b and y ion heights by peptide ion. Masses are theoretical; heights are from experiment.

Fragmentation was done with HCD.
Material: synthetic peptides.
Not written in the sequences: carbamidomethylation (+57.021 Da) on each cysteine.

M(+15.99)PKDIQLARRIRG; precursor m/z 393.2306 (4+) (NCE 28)
BEGIN PEAKS
663.410		7 [y11++]
599.362		12 [y10++]
541.849		5 [y9++]
501.326		5 [y4]
488.217		7 [b4]
485.307		5 [y8++]
474.960		100 [y12+++]
442.609		41 [y11+++]
421.278		7 [y7++]
399.911		71 [y10+++]
364.736		2 [y6++]
361.568		76 [y9+++]
END PEAKS

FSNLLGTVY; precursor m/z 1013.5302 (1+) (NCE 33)
BEGIN PEAKS
832.456		4 [b8]
733.388		12 [b7]
632.340		9 [b6]
575.319		28 [b5]
552.303		3 [y5]
462.235		72 [b4]
349.151		100 [b3]
281.150		7 [y2]
235.108		7 [b2]
END PEAKS

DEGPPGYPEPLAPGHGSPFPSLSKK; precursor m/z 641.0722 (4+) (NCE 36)
BEGIN PEAKS
1338.716		11 [y13]
1241.664		2 [y12]
1184.642		3 [y11]
1082.065		6 [y21++]
1047.583		16 [y10]
1033.539		2 [y20++]
990.562		7 [y9]
942.384		6 [b9]
923.497		22 [y18++]
903.530		25 [y8]
874.970		3 [y17++]
813.341		2 [b8]
810.449		100 [y16++]
806.477		3 [y7]
761.922		14 [y15++]
754.064		8 [y22+++]
721.713		4 [y21+++]
716.289		55 [b7]
705.380		56 [y14++]
670.355		77 [y19+++]
669.862		97 [y13++]
659.409		53 [y6]
621.336		8 [y12++]
616.000		6 [y18+++]
592.825		18 [y11++]
562.356		10 [y5]
553.225		27 [b6]
540.635		27 [y16+++]
508.284		10 [y15+++]
496.204		5 [b5]
475.324		8 [y4]
452.269		6 [y8++]
446.910		1 [y13+++]
399.151		11 [b4]
362.240		16 [y3]
330.208		20 [y6++]
302.098		16 [b3]
275.208		12 [y2]
245.077		51 [b2]
147.113		16 [y1]
END PEAKS

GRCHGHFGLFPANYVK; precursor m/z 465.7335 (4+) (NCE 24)
BEGIN PEAKS
838.446		1 [y7]
705.300		1 [b6]
691.377		53 [y6]
669.320		2 [b12++]
594.325		17 [y5]
585.275		50 [b10++]
523.287		13 [y4]
511.741		100 [b9++]
455.198		36 [b8++]
426.688		4 [b7++]
419.727		4 [y7++]
409.245		3 [y3]
353.154		4 [b6++]
346.192		46 [y6++]
341.496		2 [b9+++]
246.181		1 [y2]
147.113		3 [y1]
END PEAKS

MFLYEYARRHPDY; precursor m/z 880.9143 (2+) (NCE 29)
BEGIN PEAKS
1230.609		5 [b9]
1074.508		2 [b8]
815.394		1 [y12++]
790.377		100 [b12++]
741.860		8 [y11++]
732.864		2 [b11++]
687.321		4 [y5]
685.318		2 [y10++]
684.338		12 [b10++]
615.808		5 [b9++]
603.786		1 [y9++]
539.265		12 [y8++]
531.220		5 [y4]
457.733		1 [y7++]
394.161		12 [y3]
392.200		6 [b3]
297.108		1 [y2]
279.116		12 [b2]
END PEAKS